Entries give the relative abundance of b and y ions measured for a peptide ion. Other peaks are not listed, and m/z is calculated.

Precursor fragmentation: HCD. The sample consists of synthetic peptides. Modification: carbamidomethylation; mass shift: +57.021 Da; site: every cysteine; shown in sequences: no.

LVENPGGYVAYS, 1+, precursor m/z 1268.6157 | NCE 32
[
213.160[182] = b2
269.113[57] = y2
340.150[20] = y3
342.202[99] = b3
439.219[60] = y4
456.245[191] = b4
553.298[71] = b5
602.282[51] = y5
610.320[49] = b6
659.304[142] = y6
667.341[148] = b7
813.378[999] = y8
830.404[421] = b8
929.473[192] = b9
1000.510[126] = b10
1163.573[26] = b11
]

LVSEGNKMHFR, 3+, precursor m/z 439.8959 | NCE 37
[
175.119[999] = y1
213.160[135] = b2
322.187[274] = y2
416.716[84] = y6^2+
445.227[143] = y7^2+
459.246[539] = y3
553.264[169] = y9^2+
590.287[576] = y4
600.299[61] = b6
718.382[243] = y5
832.425[100] = y6
889.446[294] = y7
]

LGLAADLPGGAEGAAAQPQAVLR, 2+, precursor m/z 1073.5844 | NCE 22
[
175.119[90] = y1
284.197[42] = b3
288.203[99] = y2
355.234[50] = b4
387.271[68] = y3
426.271[70] = b5
458.309[42] = y4
541.298[411] = b6
586.367[10] = y5
654.382[841] = b7
683.420[688] = y6
746.897[265] = y16^2+
751.435[36] = b8
803.439[136] = y17^2+
808.456[36] = b9
811.478[176] = y7
860.952[24] = y18^2+
865.478[31] = b10
882.516[141] = y8
896.471[48] = y19^2+
931.990[45] = y20^2+
936.515[74] = b11
953.553[129] = y9
988.532[20] = y21^2+
1017.042[8] = y22^2+
1024.590[38] = y10
1065.557[164] = b12
1081.611[145] = y11
1122.579[19] = b13
1193.616[60] = b14
1210.654[91] = y12
1264.653[58] = b15
1281.691[45] = y13
1335.690[62] = b16
1338.712[44] = y14
1395.734[63] = y15
1463.749[187] = b17
1492.787[999] = y16
1605.871[65] = y17
1688.860[9] = b19
1720.898[44] = y18
1759.897[11] = b20
1791.935[14] = y19
1858.966[10] = b21
1972.050[10] = b22
]

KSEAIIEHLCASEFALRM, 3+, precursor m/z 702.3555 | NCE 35
[
150.058[59] = y1
173.092[30] = b3^2+
216.134[91] = b2
306.159[64] = y2
345.177[53] = b3
416.214[61] = b4
419.243[55] = y3
454.745[448] = b8^2+
490.281[132] = y4
511.287[86] = b9^2+
529.298[130] = b5
637.349[273] = y5
642.382[91] = b6
667.821[307] = y11^2+
732.342[86] = y12^2+
734.859[59] = b13^2+
766.392[153] = y6
771.425[352] = b7
788.884[119] = y13^2+
845.426[105] = y14^2+
853.424[433] = y7
880.945[128] = y15^2+
908.484[169] = b8
924.461[564] = y8
945.466[125] = y16^2+
988.982[370] = y17^2+
1084.491[999] = y9
1197.575[502] = y10
1334.634[204] = y11
1463.677[96] = y12
]

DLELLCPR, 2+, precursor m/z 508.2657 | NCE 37
[
175.119[167] = y1
229.118[710] = b2
272.172[429] = y2
273.147[17] = y4^2+
358.161[310] = b3
432.202[548] = y3
471.245[32] = b4
545.286[946] = y4
658.370[959] = y5
787.413[999] = y6
]